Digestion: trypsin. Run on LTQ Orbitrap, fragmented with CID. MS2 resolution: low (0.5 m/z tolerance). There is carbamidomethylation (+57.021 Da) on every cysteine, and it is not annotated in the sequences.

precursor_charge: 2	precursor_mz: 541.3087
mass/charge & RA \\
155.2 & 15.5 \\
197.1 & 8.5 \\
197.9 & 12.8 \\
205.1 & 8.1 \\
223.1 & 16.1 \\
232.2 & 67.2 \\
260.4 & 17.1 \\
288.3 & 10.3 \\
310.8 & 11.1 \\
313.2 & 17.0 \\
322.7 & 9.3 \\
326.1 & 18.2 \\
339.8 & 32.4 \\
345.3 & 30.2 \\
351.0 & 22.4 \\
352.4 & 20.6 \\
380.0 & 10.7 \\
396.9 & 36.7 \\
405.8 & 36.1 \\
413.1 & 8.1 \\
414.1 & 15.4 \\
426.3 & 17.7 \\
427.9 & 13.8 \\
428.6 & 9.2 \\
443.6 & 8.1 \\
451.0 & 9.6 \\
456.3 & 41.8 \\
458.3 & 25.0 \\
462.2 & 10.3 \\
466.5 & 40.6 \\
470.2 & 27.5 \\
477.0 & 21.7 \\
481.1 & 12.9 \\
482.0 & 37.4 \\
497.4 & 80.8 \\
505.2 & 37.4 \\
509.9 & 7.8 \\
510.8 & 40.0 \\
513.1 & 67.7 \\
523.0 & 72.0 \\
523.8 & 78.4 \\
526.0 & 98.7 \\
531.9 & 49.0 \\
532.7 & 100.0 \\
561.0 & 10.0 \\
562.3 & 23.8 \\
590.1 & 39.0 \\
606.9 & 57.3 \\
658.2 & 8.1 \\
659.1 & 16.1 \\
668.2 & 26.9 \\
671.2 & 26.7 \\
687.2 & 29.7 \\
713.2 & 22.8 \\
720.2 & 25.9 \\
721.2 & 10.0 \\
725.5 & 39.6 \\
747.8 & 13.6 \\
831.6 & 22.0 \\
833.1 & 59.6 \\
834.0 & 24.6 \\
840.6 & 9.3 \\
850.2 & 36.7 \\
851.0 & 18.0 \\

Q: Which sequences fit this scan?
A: AGNNGPLLIGR, probability 99%

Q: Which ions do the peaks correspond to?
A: 232.2 is y2, 345.3 is y3, 414.1 is b5, 458.3 is y4, 531.9 is precursor-H2O 2+, 668.2 is y6, 720.2 is b8-NH3, 721.2 is b8-NH3 13C, 725.5 is y7, 850.2 is b9

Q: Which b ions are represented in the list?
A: b5 and b9.